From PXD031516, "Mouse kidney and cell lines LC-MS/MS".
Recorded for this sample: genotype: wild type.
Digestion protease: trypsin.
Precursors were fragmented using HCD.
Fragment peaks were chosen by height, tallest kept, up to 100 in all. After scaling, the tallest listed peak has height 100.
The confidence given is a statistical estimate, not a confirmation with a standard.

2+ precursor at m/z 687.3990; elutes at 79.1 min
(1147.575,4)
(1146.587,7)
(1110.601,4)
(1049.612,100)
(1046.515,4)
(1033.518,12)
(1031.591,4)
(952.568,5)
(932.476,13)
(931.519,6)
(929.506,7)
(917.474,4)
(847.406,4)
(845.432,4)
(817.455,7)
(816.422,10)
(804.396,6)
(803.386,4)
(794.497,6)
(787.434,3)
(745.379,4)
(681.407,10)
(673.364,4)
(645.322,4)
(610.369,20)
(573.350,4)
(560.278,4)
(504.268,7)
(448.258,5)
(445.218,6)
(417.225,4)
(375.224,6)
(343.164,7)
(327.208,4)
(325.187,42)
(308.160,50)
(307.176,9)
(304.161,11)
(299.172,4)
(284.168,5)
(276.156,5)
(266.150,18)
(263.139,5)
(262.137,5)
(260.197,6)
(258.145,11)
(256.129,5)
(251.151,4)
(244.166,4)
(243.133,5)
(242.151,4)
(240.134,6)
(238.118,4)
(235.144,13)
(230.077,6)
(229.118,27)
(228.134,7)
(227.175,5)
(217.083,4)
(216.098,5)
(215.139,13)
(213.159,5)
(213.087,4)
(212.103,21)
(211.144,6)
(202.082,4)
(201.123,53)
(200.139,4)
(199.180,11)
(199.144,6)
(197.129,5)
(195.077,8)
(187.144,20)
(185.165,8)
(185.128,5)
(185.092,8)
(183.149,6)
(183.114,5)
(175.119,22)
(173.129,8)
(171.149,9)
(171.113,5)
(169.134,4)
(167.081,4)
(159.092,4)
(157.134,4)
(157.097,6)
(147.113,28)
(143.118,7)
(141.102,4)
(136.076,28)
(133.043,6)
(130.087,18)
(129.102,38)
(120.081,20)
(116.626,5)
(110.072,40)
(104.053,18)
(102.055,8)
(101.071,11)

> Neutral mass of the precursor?
Applying (m/z − 1.00728) × 2 yields 1372.783 Da.

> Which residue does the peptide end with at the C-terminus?
The residue is arginine (R).

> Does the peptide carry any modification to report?
No reportable modification.

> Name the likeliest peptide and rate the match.
NPIPSALAPAPVAR
Confidence: 0.99
Also possible: -

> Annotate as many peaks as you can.
175.119,y1
195.077,b2-NH3
212.103,b2
238.118,int PSA-H2O
240.134,int APA
256.129,int PSA
266.150,int PAP
307.176,b3-H2O
308.160,b3-NH3
325.187,b3
610.369,y6
681.407,y7
794.497,y8
952.568,y10
1031.591,y11-H2O
1049.612,y11

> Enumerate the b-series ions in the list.
b2 and b3.

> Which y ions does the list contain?
y1, y6, y7, y8, y10 and y11.